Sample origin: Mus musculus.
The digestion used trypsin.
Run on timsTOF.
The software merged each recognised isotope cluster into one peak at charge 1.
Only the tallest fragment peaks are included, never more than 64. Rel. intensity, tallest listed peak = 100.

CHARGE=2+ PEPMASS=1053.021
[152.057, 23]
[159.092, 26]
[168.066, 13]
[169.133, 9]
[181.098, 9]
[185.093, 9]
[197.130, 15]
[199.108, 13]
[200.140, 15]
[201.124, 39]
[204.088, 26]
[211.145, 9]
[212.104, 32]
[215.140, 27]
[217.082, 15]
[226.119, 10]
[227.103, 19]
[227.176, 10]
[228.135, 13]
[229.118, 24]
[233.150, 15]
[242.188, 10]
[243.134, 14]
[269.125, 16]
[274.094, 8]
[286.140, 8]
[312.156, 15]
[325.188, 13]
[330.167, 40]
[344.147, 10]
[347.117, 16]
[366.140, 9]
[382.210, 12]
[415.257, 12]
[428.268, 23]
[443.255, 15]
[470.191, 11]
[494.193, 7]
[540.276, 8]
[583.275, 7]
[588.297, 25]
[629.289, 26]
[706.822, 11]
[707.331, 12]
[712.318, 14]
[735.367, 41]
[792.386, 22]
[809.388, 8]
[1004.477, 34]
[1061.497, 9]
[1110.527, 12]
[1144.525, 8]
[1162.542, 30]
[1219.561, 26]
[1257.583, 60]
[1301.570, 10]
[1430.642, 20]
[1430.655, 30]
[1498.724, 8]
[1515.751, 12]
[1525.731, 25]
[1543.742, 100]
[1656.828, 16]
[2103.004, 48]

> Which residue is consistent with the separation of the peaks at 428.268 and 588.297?
The gap comes to 160.029. The residue that fits is cysteine (C) with carbamidomethylation, residue mass 160.031.

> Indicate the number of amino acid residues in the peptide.
Residues: 19.

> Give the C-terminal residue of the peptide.
Threonine, written T.

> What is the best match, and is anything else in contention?
KIWC[+57.0215]FGPDGTGPNILTDIT
Assignment confidence: 99%

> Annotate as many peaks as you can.
233.15 → y2
242.19 → b2
428.27 → b3
588.30 → b4
735.37 → b5
792.39 → b6
1004.48 → b8
1061.50 → b9
1162.54 → b10
1219.56 → b11
1430.66 → b13
1543.74 → b14
1656.83 → b15
215.14 → y2-H2O
330.17 → y3-H2O
1144.53 → b10-H2O
706.82 → b13-H2O++
1525.73 → b14-H2O
1515.75 → a14
200.14 → int NI-CO
201.12 → int DI-CO
212.10 → int PN
217.08 → int TD
227.18 → int IL
228.14 → int NI
229.12 → int DI
269.13 → int GPN
325.19 → int PNI
347.12 → int WC[+57.0215]
382.21 → int GPNI
443.26 → int ILTD
159.09 → W immonium

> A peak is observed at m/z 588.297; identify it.
The peak at m/z 588.297 is b4: the first 4 residues (KIWC), charge 1+.

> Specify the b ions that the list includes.
b2, b3, b4, b5, b6, b8, b9, b10, b11, b13, b14 and b15.